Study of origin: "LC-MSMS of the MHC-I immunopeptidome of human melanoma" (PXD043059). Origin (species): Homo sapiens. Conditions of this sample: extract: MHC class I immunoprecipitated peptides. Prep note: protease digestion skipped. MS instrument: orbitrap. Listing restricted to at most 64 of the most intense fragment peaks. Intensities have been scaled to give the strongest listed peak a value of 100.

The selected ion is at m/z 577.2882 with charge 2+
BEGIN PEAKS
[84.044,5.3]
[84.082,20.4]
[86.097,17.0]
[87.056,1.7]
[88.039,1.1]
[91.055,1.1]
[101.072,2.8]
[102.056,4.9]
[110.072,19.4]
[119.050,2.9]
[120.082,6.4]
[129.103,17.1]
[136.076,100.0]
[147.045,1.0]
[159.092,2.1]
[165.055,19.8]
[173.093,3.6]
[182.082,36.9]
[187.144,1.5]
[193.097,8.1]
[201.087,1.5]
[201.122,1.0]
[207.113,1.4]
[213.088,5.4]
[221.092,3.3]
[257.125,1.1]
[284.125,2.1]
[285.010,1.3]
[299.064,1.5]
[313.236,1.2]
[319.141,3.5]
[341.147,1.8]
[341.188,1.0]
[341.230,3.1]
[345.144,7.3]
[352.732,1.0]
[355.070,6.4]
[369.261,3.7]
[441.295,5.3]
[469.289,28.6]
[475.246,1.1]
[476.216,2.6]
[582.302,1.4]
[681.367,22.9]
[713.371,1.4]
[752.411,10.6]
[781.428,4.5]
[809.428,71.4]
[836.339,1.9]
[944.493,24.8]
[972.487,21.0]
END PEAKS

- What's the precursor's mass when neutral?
  A neutral mass of 1152.562 Da follows from (m/z − 1.00728) × 2.

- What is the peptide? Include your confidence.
  1) RAIQPDAGYY: high

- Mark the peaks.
  136.076: Y immonium, 809.428: b8, 182.082: y1, 469.289: b4, 944.493: a9, 681.367: b6, 972.487: b9, 86.097: L/I immonium, 752.411: b7, 193.097: internal GY-CO, 345.144: y2, 213.088: internal PD, 84.044: Q-NH3 immonium, 441.295: a4, 781.428: a8, 221.092: internal GY, 341.230: b3, 101.072: Q immonium, 284.125: internal PDA, 341.147: internal QPD, 313.236: a3, 88.039: D immonium, 341.188: b6^2+

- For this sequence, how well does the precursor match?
  Theory gives m/z 577.2855; the error is then +4.7 ppm.

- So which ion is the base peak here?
  Identity of m/z 136.076: Y immonium - the immonium ion of tyrosine.